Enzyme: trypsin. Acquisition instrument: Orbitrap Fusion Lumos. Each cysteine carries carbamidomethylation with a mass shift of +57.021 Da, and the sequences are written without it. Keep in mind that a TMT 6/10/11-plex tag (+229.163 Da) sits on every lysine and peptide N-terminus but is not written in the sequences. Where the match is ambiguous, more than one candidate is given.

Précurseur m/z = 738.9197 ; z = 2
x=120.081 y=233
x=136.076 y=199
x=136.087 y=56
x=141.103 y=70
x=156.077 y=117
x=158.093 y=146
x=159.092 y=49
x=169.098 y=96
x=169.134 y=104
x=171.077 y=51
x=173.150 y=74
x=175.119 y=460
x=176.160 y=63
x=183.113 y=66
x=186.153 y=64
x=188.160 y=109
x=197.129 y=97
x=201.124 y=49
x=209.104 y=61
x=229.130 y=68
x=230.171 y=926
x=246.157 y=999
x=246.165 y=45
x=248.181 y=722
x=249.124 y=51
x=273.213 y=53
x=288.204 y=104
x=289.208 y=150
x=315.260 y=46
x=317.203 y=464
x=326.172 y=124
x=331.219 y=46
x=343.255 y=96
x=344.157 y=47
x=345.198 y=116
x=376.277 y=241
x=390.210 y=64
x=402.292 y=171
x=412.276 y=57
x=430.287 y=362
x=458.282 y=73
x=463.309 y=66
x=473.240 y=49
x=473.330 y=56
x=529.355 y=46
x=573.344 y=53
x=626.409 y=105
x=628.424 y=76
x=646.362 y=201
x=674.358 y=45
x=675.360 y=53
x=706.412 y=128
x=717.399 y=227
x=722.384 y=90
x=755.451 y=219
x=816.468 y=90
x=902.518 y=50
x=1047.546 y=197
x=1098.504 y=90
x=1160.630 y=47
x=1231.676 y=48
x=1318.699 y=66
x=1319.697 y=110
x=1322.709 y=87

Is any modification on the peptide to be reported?
The answer is no.

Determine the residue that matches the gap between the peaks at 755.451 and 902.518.
Taking the difference yields 147.067, in agreement with phenylalanine (F), residue mass 147.068.

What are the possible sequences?
SLPVEFTIDAR
Chance of being right: 0.99

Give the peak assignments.
175.119 (y1), 246.157 (y2), 722.384 (y6), 1047.546 (y9), 1160.630 (y10), 317.203 (b1), 430.287 (b2), 626.409 (b4), 755.451 (b5), 902.518 (b6), 1231.676 (b9), 158.093 (y1-NH3), 229.130 (y2-NH3), 344.157 (y3-NH3), 412.276 (b2-H2O), 289.208 (a1), 402.292 (a2), 169.134 (int PV-CO), 197.129 (int PV), 249.124 (int FT), 326.172 (int PVE), 473.240 (int PVEF), 120.081 (immonium F), 230.171 (intact tag)

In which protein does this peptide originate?
Filamin-C (Flnc, Q8VHX6), residues 1558 to 1568.

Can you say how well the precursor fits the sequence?
The deviation from the calculated m/z of 738.9166 is +4.2 ppm.

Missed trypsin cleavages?
No missed cleavages.